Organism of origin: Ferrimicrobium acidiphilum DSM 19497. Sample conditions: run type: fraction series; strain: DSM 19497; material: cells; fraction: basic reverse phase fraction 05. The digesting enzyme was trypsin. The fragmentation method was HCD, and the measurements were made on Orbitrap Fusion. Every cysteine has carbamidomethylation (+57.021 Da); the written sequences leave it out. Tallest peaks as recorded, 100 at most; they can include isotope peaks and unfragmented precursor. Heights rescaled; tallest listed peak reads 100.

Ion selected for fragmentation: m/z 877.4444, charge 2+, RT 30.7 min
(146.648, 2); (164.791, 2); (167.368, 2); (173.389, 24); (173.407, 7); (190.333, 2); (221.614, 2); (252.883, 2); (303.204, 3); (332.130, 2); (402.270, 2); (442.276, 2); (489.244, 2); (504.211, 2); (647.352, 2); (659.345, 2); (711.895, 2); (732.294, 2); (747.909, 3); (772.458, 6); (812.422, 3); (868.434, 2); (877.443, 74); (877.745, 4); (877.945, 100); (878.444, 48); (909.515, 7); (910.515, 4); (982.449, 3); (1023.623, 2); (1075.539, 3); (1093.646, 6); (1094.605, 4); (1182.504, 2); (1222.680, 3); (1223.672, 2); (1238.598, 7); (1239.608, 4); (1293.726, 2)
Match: MQ[Deamidated]AEAEALHAEGIVGVK
Posterior probability: 0.95
Alternative assignments: nothing close
Theoretical neutral mass: 1752.8716 Da; Precursor error: +1.5 ppm; Matched intensity: 77%; Protein match: Heavy metal-binding domain-containing protein (FEAC_28580, A0A0D8FQK1); Neutral mass: 1752.874 Da; Order not fixed by the main ion series: M1-A3, A10-E11, G12-I13, G15-K17
Labelled peaks:
303.204 → y3+
332.130 → b3+
402.270 → y4+
647.352 → y13++
711.895 → y14++
732.294 → b7+
772.458 → y8+
868.434 → parent-H2O++
877.443 → parent++
877.945 → parent++ iso1
878.444 → parent++ iso2
909.515 → y9+
910.515 → y9+ iso1
982.449 → b9+
1093.646 → y11+
1182.504 → b11+
1222.680 → y12+
1293.726 → y13+